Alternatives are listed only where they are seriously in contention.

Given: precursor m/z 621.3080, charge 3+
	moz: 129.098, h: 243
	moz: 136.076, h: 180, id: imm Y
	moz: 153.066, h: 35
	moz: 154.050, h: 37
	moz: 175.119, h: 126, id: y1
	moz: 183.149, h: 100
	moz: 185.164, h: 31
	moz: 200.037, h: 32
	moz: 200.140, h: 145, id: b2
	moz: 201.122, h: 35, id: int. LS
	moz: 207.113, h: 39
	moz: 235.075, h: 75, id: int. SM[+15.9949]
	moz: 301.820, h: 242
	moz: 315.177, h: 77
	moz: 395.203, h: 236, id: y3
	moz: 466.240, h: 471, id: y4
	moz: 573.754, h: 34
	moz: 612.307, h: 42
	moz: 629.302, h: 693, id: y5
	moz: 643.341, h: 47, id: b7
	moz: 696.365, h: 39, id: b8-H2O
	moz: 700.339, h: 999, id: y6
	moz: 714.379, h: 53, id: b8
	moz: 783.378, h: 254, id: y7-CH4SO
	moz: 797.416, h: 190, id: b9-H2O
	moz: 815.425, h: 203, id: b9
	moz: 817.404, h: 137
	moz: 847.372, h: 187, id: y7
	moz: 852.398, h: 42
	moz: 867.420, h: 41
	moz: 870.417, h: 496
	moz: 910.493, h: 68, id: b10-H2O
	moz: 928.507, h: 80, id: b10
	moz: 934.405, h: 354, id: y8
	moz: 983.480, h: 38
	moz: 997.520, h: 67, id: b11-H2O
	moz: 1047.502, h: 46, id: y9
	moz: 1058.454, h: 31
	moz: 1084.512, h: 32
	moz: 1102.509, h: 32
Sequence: AKEGLGSATLSM[+15.9949]AYAGYR 0.99
Chemical formula: C80H128N22O27S | Calculated mass: 1860.9040 Da | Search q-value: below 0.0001 | From protein: Malate dehydrogenase (SMACR_07106, A0A8S8ZPP0) | Position in protein: 219-236 | Taxon: Sordaria macrospora

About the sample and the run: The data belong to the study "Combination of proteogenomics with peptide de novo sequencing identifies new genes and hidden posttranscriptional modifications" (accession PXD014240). Biological source: Sordaria macrospora. Digestion enzyme: trypsin.